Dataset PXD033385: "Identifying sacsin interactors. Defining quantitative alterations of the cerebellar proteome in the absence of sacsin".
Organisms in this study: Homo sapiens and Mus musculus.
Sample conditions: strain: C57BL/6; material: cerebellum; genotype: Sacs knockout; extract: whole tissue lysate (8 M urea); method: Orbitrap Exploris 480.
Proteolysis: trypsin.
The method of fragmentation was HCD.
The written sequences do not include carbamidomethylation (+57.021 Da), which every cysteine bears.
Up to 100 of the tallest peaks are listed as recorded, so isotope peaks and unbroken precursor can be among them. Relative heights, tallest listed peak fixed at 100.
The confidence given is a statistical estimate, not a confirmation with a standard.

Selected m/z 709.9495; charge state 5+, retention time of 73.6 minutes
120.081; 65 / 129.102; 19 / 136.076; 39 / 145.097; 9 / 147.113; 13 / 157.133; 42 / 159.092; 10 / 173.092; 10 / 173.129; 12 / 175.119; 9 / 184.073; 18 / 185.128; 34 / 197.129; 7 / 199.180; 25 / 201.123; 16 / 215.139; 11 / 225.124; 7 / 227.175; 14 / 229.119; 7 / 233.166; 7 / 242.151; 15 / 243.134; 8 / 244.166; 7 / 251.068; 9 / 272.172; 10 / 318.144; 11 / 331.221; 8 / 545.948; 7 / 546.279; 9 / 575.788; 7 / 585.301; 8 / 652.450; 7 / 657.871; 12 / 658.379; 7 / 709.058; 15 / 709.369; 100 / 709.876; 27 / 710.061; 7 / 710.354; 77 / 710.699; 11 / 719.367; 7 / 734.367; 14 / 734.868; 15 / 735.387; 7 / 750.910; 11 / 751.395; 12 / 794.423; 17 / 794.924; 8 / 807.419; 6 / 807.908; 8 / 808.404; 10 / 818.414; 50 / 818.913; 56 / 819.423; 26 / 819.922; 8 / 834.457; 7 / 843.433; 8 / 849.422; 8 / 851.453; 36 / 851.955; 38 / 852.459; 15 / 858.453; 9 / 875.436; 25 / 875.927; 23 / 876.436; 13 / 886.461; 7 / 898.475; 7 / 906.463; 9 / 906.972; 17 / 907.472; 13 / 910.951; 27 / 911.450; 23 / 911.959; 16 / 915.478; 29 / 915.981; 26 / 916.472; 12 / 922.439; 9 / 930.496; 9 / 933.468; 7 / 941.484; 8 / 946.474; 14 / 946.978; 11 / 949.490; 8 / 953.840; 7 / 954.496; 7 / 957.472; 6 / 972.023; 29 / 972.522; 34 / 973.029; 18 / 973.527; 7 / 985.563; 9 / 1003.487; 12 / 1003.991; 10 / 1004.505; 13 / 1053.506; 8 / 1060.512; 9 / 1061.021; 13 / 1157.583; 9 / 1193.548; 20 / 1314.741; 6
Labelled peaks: 175.119 y1, 331.221 y2, 946.474 y7, 734.367 y11²⁺, 818.414 y13²⁺, 545.948 y13³⁺, 875.436 y14²⁺, 910.951 y15²⁺, 1003.487 y17²⁺, 1060.512 y18²⁺, 173.092 b2, 318.144 b3-H2O, 145.097 a2, 120.081 imm F, 136.076 imm Y, 159.092 imm W, 546.279 y13³⁺ 13C, 734.868 y11²⁺ 13C, 818.913 y13²⁺ 13C, 911.450 y15²⁺ 13C, 911.959 y15²⁺ 13C2, 1003.991 y17²⁺ 13C, 1061.021 y18²⁺ 13C
Shortlist:
#1 ATYATSDFTLLELNNAANPAFNLFWAGWDRR	90%
Modifications: none
Mass error: -1.5 ppm
Cleavages seen: 10 of 30
Protein: Protease 1 (P15636)
Location: 312-342
Precursor neutral mass: 3544.711 Da
Order taken from the database: A1-T2, Y3-L13, N15-A16, P19-A20, F21-F24, W25-D29